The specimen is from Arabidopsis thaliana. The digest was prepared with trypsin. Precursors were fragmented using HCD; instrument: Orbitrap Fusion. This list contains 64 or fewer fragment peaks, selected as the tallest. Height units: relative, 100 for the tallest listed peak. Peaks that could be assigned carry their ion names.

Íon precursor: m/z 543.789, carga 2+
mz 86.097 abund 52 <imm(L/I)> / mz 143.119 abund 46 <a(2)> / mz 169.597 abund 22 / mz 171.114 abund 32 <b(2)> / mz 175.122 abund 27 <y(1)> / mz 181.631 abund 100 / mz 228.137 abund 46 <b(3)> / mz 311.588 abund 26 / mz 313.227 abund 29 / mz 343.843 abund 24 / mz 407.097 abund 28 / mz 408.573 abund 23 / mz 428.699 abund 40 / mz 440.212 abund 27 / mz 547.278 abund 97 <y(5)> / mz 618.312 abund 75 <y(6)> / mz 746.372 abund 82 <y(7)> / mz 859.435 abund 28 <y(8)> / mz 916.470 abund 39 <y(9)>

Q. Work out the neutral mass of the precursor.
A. Neutral mass: 1085.563 Da; formula: (m/z − 1.00728) × 2.

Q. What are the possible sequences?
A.
1) VAGLQAPSMGR, 99%

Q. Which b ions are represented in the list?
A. b2 and b3.

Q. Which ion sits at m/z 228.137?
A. For m/z 228.137, the assignment is b(3): the first 3 residues (VAG), charge 1+.

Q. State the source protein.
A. Ribonuclease TUDOR 2 (TSN2, Q9FLT0), residues 218 to 228; number of other genes with the same peptide: 1.

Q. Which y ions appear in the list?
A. y1, y5, y6, y7, y8 and y9.